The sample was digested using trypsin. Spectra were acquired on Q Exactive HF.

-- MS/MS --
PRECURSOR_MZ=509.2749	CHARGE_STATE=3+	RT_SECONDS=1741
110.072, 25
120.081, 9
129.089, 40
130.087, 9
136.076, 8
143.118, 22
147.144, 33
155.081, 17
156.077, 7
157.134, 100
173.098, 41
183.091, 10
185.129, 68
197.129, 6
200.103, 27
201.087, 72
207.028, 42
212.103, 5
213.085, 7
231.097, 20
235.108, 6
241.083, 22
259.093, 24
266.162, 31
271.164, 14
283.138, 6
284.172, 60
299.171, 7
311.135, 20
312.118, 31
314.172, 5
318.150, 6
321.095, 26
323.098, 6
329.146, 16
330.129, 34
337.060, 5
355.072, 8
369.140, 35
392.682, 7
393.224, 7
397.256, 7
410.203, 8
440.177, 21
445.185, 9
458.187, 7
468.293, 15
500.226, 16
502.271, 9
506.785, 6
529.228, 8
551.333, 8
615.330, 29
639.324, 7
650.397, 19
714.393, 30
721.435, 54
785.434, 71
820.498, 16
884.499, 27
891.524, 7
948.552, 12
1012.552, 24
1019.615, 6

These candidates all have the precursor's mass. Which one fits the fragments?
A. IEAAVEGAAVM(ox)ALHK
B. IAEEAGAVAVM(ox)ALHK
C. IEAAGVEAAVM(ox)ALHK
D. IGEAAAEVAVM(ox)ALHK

(B)

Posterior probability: 0.99
Fragment annotation:
- 157.134: a2
- 785.434: y7
- 185.129: b2
- 284.172: y2
- 721.435: y7-CH4SO
- 330.129: AEE internal
- 266.162: y2-H2O
- 312.118: AEE-H2O internal
- 714.393: y6
- 615.330: y5
- 884.499: y8
- 200.103: AGA internal
- 110.072: Imm-H
- 1012.552: y10
- 650.397: y6-CH4SO
- 329.146: EAGA internal
- 468.293: y4
- 130.087: y1-NH3
- 551.333: y5-CH4SO
- 393.224: y7++
- 397.256: y3
- 299.171: AGAV internal
- 318.150: AVM(ox) internal
- 506.785: y10++
- 314.172: b3